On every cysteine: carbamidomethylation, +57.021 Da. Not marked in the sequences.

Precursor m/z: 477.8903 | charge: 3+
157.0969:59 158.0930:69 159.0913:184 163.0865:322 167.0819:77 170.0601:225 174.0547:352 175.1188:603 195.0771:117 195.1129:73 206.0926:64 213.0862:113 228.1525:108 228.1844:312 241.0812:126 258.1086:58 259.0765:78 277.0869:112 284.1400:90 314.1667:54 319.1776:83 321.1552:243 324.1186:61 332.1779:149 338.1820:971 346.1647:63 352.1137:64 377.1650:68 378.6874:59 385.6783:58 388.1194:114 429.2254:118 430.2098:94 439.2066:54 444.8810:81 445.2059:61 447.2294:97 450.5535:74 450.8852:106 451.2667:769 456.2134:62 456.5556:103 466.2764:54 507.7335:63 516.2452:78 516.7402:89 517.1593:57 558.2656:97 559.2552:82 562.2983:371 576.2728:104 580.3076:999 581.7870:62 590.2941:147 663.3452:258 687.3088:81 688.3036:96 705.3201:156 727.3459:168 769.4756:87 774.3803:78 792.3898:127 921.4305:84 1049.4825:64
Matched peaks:
  175.1188 y1 +R
  338.1820 y2 +Y
  451.2667 y3 +L
  580.3076 y4 +E
  727.3459 y5 +M[Oxidation]
  319.1776 b2 +KW[Trp->Kynurenin]
  447.2294 b3 +Q
  576.2728 b4 +E
  705.3201 b5 +E
  158.0930 y1-NH3
  321.1552 y2-NH3
  562.2983 y4-H2O
  663.3452 y5-CH4SO
  792.3898 y6-CH4SO
  921.4305 y7-CH4SO
  1049.4825 y8-CH4SO
  429.2254 b3-H2O
  430.2098 b3-NH3
  558.2656 b4-H2O
  559.2552 b4-NH3
  687.3088 b5-H2O
  456.5556 prec-CH4SO^3
  258.1086 internal-QE
  259.0765 internal-EM[Oxidation]-H2O
  277.0869 internal-EM[Oxidation]
  159.0913 Imm-W
Rank 1: KW[Trp->Kynurenin]QEEM[Oxidation]ELYR
How sure: highly likely
Lower-ranked matches: nothing close
Calculated mass: 1430.6500 Da
Mass error: -0.7 ppm
Organism: Homo sapiens
Order not shown by the fragments: K1-W2

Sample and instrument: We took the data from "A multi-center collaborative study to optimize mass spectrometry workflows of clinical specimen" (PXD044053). The specimen is from Homo sapiens. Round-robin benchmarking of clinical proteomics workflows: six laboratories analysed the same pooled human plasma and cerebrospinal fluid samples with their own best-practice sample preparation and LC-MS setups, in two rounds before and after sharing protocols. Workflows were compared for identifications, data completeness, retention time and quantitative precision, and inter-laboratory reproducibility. Digestion: trypsin. The experiment used HCD for fragmentation.